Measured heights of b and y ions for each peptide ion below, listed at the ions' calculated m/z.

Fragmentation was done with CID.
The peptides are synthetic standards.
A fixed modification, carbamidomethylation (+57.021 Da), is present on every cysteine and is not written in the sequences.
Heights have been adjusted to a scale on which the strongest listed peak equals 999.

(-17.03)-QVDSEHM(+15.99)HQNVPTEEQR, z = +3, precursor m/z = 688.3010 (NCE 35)
303.178/70 "y2";
380.185/140 "y6++";
413.167/10 "b4";
429.719/10 "y7++";
432.220/40 "y3";
482.185/20 "b8++";
542.209/30 "b5";
550.770/10 "y9++";
561.263/30 "y4";
603.236/460 "b10++";
619.300/20 "y10++";
652.770/579 "b11++";
662.310/80 "y5";
679.268/10 "b6";
692.817/10 "y11++";
701.296/10 "b12++";
759.363/999 "y6";
761.347/160 "y12++";
816.341/30 "b14++";
826.304/40 "b7";
858.432/80 "y7";
869.384/10 "y14++";
880.863/120 "b15++";
963.362/90 "b8";
972.474/90 "y8";
1091.421/10 "b9";
1100.533/10 "y9";
1205.464/10 "b10";
1304.532/70 "b11"

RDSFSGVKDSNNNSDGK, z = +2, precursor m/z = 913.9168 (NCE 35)
272.135/178 "b2";
319.161/18 "y3";
406.193/54 "y4";
418.181/36 "y8++";
506.236/54 "b4";
520.236/54 "y5";
593.268/161 "b5";
617.787/107 "y12++";
634.279/143 "y6";
650.289/107 "b6";
749.358/624 "b7";
754.840/71 "b14++";
812.353/999 "b15++";
835.354/839 "y8";
877.453/428 "b8";
950.381/250 "y9";
992.480/999 "b9";
1078.476/107 "y10";
1079.512/89 "b10";
1177.544/71 "y11";
1193.555/178 "b11";
1321.598/36 "y13";
1421.640/54 "b13";
1468.666/18 "y14";
1508.672/36 "b14";
1555.698/107 "y15";
1623.699/71 "b15"

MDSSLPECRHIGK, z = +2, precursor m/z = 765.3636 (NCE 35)
247.075/10 "b2";
317.218/40 "y3";
334.107/20 "b3";
385.708/20 "y6++";
421.139/20 "b4";
454.277/30 "y4";
498.756/170 "y8++";
534.223/40 "b5";
555.298/60 "y9++";
598.814/40 "y10++";
607.258/120 "b10++";
610.378/30 "y5";
642.330/999 "y11++";
663.800/180 "b11++";
692.311/130 "b12++";
699.843/20 "y12++";
770.409/30 "y6";
899.452/20 "y7";
996.504/519 "y8";
1076.450/30 "b9";
1109.588/20 "y9";
1213.509/60 "b10";
1326.593/60 "b11"

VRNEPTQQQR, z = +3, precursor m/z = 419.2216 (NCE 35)
175.119/20 "y1";
280.151/20 "y4++";
298.661/20 "b5++";
303.178/30 "y2";
349.185/100 "b6++";
370.220/30 "b3";
379.201/30 "y6++";
413.214/999 "b7++";
431.236/90 "y3";
477.244/30 "b8++";
499.262/40 "b4";
500.744/10 "y8++";
541.273/20 "b9++";
559.295/80 "y4";
697.363/10 "b6"

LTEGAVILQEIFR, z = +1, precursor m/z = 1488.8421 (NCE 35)
435.271/80 "y3";
472.240/10 "b5";
564.314/40 "y4";
571.309/70 "b6";
684.393/70 "b7";
692.373/60 "y5";
797.477/50 "b8";
805.457/90 "y6";
918.541/70 "y7";
925.535/50 "b9";
1017.609/40 "y8";
1054.578/70 "b10";
1088.646/40 "y9";
1145.668/999 "y10";
1274.710/50 "y11"

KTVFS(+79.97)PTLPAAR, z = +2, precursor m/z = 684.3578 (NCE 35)
230.150/90 "b2";
246.156/40 "y2";
314.692/50 "y6++";
317.193/30 "y3";
329.218/50 "b3";
363.219/20 "y7++";
414.246/689 "y4";
421.196/20 "b7++";
446.718/50 "y8++";
476.287/160 "b4";
477.738/70 "b8++";
520.252/250 "y9++";
526.265/90 "b9++";
527.330/250 "y5";
561.783/90 "b10++";
597.302/80 "b11++";
620.310/200 "y11++";
628.378/170 "y6";
643.285/90 "b5";
725.430/999 "y7";
740.338/10 "b6";
841.386/30 "b7";
892.429/130 "y8";
954.470/170 "b8";
1039.497/130 "y9";
1051.522/40 "b9";
1138.566/70 "y10";
1193.597/40 "b11";
1239.613/50 "y11"

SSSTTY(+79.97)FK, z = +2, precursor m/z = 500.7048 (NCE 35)
147.113/60 "y1";
175.071/290 "b2";
262.103/40 "b3";
294.181/130 "y2";
363.151/40 "b4";
370.157/20 "y5++";
413.673/250 "y6++";
457.189/120 "y7++";
464.199/180 "b5";
537.211/310 "y3";
638.259/370 "y4";
707.228/30 "b6";
739.306/420 "y5";
826.338/999 "y6";
854.297/110 "b7";
913.370/10 "y7"

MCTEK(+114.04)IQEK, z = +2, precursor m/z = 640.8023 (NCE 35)
276.155/80 "y2";
292.078/300 "b2";
380.222/10 "y5++";
393.126/90 "b3";
404.214/190 "y3";
495.267/120 "y7++";
503.228/30 "b7++";
517.298/370 "y4";
522.169/90 "b4";
567.750/30 "b8++";
575.282/440 "y8++";
759.436/290 "y5";
764.307/170 "b5";
877.391/280 "b6";
888.479/250 "y6";
989.526/999 "y7";
1005.449/160 "b7";
1134.492/150 "b8";
1149.557/60 "y8"

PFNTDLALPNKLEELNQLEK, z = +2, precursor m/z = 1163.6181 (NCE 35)
359.171/40 "b3";
389.239/10 "y3";
460.219/50 "b4";
575.246/160 "b5";
631.341/50 "y5";
688.330/40 "b6";
727.896/20 "y12++";
744.425/60 "y6";
759.367/80 "b7";
872.451/150 "b8";
873.468/150 "y7";
876.499/60 "y15++";
905.473/20 "b16++";
934.012/10 "y16++";
969.504/70 "b9";
984.536/60 "y17++";
1002.510/70 "y8";
1026.044/30 "b18++";
1041.557/70 "y18++";
1090.565/70 "b19++";
1115.092/30 "y19++";
1115.594/120 "y9";
1211.642/10 "b11";
1243.689/30 "y10";
1324.726/30 "b12";
1357.732/20 "y11";
1453.769/80 "b13";
1454.785/999 "y12";
1567.869/210 "y13";
1582.811/70 "b14";
1638.906/140 "y14";
1695.895/50 "b15";
1751.990/110 "y15";
1809.938/40 "b16";
1867.017/10 "y16";
1937.997/10 "b17"

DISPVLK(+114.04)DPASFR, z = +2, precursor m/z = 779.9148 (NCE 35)
316.150/10 "b3";
322.187/10 "y2";
409.219/30 "y3";
512.271/40 "b5";
524.283/60 "y8++";
573.817/10 "y9++";
577.309/460 "y5";
619.325/10 "b11++";
622.343/999 "y10++";
625.356/90 "b6";
665.859/559 "y11++";
692.336/250 "y6";
692.859/60 "b12++";
722.401/150 "y12++";
867.493/110 "b7";
934.474/220 "y7";
982.520/180 "b8";
1047.558/140 "y8";
1146.627/30 "y9";
1150.610/30 "b10";
1243.679/70 "y10";
1330.711/20 "y11";
1384.711/10 "b12"

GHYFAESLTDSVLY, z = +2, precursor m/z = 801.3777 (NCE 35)
295.165/180 "y2";
358.151/10 "b3";
394.234/10 "y3";
481.266/20 "y4";
505.219/20 "b4";
576.257/40 "b5";
596.293/40 "y5";
604.765/30 "b11++";
654.299/310 "b12++";
697.340/320 "y6";
705.299/150 "b6";
710.841/999 "b13++";
772.867/110 "y13++";
792.331/230 "b7";
897.456/40 "y8";
905.415/90 "b8";
1006.463/70 "b9";
1026.499/10 "y9";
1097.536/20 "y10";
1121.490/70 "b10";
1208.522/40 "b11";
1244.604/10 "y11";
1307.590/340 "b12";
1420.674/30 "b13"

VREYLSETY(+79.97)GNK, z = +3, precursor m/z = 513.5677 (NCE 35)
256.177/30 "b2";
261.156/50 "y2";
274.645/10 "b4++";
318.177/240 "y3";
331.631/380 "y5++";
374.703/170 "b6++";
385.219/100 "b3";
396.152/190 "y6++";
439.668/829 "y7++";
489.748/430 "b8++";
496.210/999 "y8++";
548.283/110 "b4";
561.207/250 "y4";
611.263/190 "b9++";
639.774/80 "b10++";
642.263/10 "y10++";
661.367/549 "b5";
662.255/589 "y5";
696.795/180 "b11++";
720.314/10 "y11++";
748.399/270 "b6";
791.297/80 "y6";
877.441/120 "b7";
878.329/110 "y7"

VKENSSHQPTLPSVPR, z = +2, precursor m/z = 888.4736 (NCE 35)
272.172/40 "y2";
371.240/10 "y3";
433.758/20 "y8++";
458.272/10 "y4";
497.788/30 "y9++";
554.773/30 "b10++";
555.325/619 "y5";
558.288/20 "b5";
609.833/10 "y11++";
611.315/20 "b11++";
645.320/30 "b6";
653.349/70 "y12++";
668.409/50 "y6";
710.371/70 "y13++";
769.457/40 "y7";
774.892/180 "y14++";
782.379/180 "b7";
801.418/10 "b15++";
838.939/100 "y15++";
866.509/999 "y8";
910.438/430 "b8";
994.568/220 "y9";
1007.490/10 "b9";
1108.538/40 "b10";
1131.627/120 "y10";
1218.659/60 "y11";
1221.622/420 "b11";
1305.691/40 "y12";
1405.707/10 "b13";
1419.734/20 "y13";
1504.775/80 "b14";
1548.776/10 "y14"

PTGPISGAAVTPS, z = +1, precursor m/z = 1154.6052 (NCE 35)
466.266/130 "b5";
553.298/50 "b6";
610.320/30 "b7";
681.357/100 "b8";
689.346/20 "y8";
752.394/190 "b9";
851.462/639 "b10";
899.483/30 "y10";
952.510/999 "b11";
956.505/50 "y11";
1049.563/40 "b12"